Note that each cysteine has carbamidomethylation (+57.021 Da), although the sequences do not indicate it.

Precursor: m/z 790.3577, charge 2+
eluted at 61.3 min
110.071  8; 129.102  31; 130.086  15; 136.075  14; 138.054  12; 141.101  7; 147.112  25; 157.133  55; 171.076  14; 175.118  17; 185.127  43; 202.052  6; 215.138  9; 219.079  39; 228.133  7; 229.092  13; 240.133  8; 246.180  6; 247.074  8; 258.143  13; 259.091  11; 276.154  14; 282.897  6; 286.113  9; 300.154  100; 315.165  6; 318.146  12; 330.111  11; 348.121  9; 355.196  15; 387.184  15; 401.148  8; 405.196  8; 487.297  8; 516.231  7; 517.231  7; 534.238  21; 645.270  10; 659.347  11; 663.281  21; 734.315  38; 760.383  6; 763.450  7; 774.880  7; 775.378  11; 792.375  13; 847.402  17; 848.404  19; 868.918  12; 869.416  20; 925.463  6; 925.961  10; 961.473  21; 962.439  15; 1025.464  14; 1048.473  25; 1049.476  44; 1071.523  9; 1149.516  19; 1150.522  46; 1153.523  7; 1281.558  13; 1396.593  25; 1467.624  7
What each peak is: 147.11: y1 | 276.15: y2 | 405.20: y3 | 534.24: y4 | 663.28: y5 | 734.32: y6 | 847.40: y7 | 1048.47: y9 | 1149.52: y10 | 185.13: b2 | 300.15: b3 | 129.10: y1-H2O | 130.09: y1-NH3 | 258.14: y2-H2O | 387.18: y3-H2O | 516.23: y4-H2O | 645.27: y5-H2O | 157.13: a2 | 219.08: internal DM-CO | 228.13: internal NL | 247.07: internal DM | 259.09: internal EE | 315.17: internal SNL | 330.11: internal DMT-H2O | 348.12: internal DMT
Sequence: LADMTSNLAEEEEK (confident, 99%)
PTMs: none; Bonds covered: 11 of 13; Order not shown by the fragments: L1-A2, S6-N7

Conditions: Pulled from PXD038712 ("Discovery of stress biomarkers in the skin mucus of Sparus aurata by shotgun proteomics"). The sample was obtained from Sparus aurata. Conditions of this sample: material: skin mucus; treatment: hypoxia. Enzyme used for proteolysis: trypsin. Instrument used: Q Exactive.